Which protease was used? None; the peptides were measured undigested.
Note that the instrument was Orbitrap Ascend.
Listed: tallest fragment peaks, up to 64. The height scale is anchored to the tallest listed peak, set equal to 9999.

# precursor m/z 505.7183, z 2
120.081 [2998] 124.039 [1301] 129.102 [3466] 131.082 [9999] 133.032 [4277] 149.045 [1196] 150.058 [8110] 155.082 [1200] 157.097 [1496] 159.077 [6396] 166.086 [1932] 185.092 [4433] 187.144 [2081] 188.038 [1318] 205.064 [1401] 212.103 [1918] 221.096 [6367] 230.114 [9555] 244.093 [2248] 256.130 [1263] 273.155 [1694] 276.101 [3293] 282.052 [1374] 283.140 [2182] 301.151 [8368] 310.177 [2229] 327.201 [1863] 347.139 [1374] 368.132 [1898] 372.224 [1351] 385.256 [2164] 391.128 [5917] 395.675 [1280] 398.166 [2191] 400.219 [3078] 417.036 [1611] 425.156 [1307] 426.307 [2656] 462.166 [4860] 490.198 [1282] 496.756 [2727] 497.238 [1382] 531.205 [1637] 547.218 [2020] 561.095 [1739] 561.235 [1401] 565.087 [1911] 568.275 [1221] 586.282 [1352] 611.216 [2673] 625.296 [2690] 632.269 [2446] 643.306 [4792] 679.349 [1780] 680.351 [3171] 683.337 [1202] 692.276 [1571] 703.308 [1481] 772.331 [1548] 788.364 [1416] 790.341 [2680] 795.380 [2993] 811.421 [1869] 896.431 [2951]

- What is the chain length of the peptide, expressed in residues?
  11 residues long.

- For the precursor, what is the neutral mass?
  Subtract 1.00728 from the m/z and multiply the result by 2: 1009.422 Da.

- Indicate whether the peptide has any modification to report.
  Yes, the following: oxidation on M9.

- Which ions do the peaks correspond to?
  {"150.058": "y1", "221.096": "y2", "368.132": "y3", "425.156": "y4", "611.216": "y6", "159.077": "b2", "230.114": "b3", "301.151": "b4", "400.219": "b5", "586.282": "b7", "643.306": "b8", "790.341": "b9", "547.218": "y6-CH4SO", "692.276": "y7-H2O", "788.364": "y9-CH4SO", "212.103": "b3-H2O", "283.140": "b4-H2O", "497.238": "b6-H2O", "568.275": "b7-H2O", "625.296": "b8-H2O", "772.331": "b9-H2O", "131.082": "a2", "273.155": "a4", "372.224": "a5", "205.064": "GM[Oxidation] internal", "244.093": "DAG internal", "276.101": "AGM[Oxidation] internal", "347.139": "AGM[Oxidation]A internal", "391.128": "DAGM[Oxidation] internal"}

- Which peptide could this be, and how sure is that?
  - SAAAVDAGM[Oxidation]AM, probability 99%

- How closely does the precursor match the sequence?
  Calculated m/z 505.7177 implies an error of +1.2 ppm.

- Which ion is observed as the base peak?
  The annotation at m/z 131.082 is a2, which stands for the first 2 residues (SA), charge 1+, minus CO.